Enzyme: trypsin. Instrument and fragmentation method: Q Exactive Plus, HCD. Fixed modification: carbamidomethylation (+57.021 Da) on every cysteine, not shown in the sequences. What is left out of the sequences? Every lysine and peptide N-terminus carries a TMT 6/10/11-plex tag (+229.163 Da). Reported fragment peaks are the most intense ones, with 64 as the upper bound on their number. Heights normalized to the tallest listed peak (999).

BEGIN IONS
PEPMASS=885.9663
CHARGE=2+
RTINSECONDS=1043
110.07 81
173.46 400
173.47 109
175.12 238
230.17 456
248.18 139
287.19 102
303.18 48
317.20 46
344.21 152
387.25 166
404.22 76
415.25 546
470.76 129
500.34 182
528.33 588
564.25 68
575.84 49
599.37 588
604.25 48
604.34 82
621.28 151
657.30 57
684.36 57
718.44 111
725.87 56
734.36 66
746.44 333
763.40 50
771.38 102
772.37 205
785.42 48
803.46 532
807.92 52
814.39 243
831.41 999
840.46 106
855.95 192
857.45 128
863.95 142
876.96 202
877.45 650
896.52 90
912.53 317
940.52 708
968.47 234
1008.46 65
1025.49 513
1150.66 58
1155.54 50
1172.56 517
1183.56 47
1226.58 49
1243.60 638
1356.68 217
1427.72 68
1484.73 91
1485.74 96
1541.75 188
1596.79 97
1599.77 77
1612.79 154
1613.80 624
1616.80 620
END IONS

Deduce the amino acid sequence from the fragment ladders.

Given a precursor m/z of 885.9663 and a charge of 2+, the neutral mass equals 1769.918 Da.

y series read C-terminus first; origin at water plus a proton (19.018):
y1 175.12: +156.10 = R
y(n) 303.18: +128.06 = a gap that fits Q, or A + G (order open)
y(n) 404.22: +101.04 = T
y(n) 564.25: +160.03 = C(+57.02)
y(n) 621.28: +57.03 = G
y(n) 734.36: +113.08 = L/I
y(n) 831.41: +97.05 = P
y(n) 968.47: +137.06 = H
y(n) 1025.49: +57.02 = G
y(n) 1172.56: +147.07 = F
y(n) 1243.60: +71.04 = A
y(n) 1356.68: +113.08 = L/I
y(n) 1427.72: +71.04 = A
y(n) 1484.73: +57.01 = G
What remains between the final y ion and the whole peptide (MH+)? 286.20 = G with the terminal +229.16

b-ion ladder, read starting at the N-terminus, from a single proton (1.007):
b1 287.19: +286.18 = G with the terminal +229.16
b2 344.21: +57.02 = G
b3 415.25: +71.04 = A
b4 528.33: +113.08 = L/I
b5 599.37: +71.04 = A
b6 746.44: +147.07 = F
b7 803.46: +57.02 = G
b8 940.52: +137.06 = H
b10 1150.66: +210.14 = a gap that fits L/I + P (order open)

Putting the steps together: GGALAFGHPLGCT[gap 128.06]R. This is not a full sequence. I and L are not distinguished.

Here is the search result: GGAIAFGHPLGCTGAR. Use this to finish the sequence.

GA weighs 128.059, for the gap of 128.06.
Total: 1769.920 Da calculated, 1769.918 Da from the precursor.

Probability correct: 0.99
Peak annotations: y(1) = 175.12, y(3) = 303.18, y(4) = 404.22, y(5) = 564.25, y(6) = 621.28, y(7) = 734.36, y(8) = 831.41, y(9) = 968.47, y(10) = 1025.49, y(11) = 1172.56, y(12) = 1243.60, y(13) = 1356.68, y(14) = 1427.72, y(15) = 1484.73, b(1) = 287.19, b(2) = 344.21, b(3) = 415.25, b(4) = 528.33, b(5) = 599.37, b(6) = 746.44, b(7) = 803.46, b(8) = 940.52, b(8)++ = 470.76, b(10) = 1150.66, b(10)++ = 575.84, b(11)++ = 604.34, b(12)++ = 684.36, b(14)++ = 763.40, y(6)-NH3 = 604.25, y(8)-NH3 = 814.39, y(10)-NH3 = 1008.46, y(11)-NH3 = 1155.54, y(12)-NH3 = 1226.58, b(13)-H2O++ = 725.87, a(3) = 387.25, a(4) = 500.34, a(6) = 718.44, a(8) = 912.53, precursor-H2O++ = 876.96, precursor-NH3++ = 877.45, Imm-H = 110.07, tag ion = 230.17, y(15) isotope = 1485.74